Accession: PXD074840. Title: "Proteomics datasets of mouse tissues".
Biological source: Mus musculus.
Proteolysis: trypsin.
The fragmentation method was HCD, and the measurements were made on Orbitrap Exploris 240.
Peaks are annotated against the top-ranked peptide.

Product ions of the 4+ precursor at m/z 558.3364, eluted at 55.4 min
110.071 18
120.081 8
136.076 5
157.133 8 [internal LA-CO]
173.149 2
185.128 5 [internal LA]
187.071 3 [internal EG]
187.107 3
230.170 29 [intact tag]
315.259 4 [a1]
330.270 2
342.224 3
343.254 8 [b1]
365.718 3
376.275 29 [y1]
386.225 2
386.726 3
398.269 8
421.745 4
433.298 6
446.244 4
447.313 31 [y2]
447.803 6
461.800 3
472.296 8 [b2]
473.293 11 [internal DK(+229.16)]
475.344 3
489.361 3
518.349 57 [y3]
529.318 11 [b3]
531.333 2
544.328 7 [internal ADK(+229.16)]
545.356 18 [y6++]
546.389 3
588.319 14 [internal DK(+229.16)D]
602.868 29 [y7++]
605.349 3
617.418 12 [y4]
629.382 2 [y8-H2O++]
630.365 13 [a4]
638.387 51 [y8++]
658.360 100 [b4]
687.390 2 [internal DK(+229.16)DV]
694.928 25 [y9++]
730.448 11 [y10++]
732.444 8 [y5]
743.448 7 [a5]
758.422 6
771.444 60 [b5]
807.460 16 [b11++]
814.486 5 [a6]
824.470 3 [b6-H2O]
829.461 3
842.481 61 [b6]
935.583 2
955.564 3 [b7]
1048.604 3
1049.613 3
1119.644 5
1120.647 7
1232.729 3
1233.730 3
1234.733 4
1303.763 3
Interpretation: (+229.16)-LEGELALADK(+229.16)DVAAK(+229.16) (99%)
PTMs: a TMT 6/10/11-plex tag on the N-terminus, a TMT 6/10/11-plex tag on K10 and a TMT 6/10/11-plex tag on K15
Monoisotopic mass: 2229.3189 Da
Mass error: -1.1 ppm
Cleavages seen: 14 of 14
Taxon: Mus musculus
Observed mass: 2229.316 Da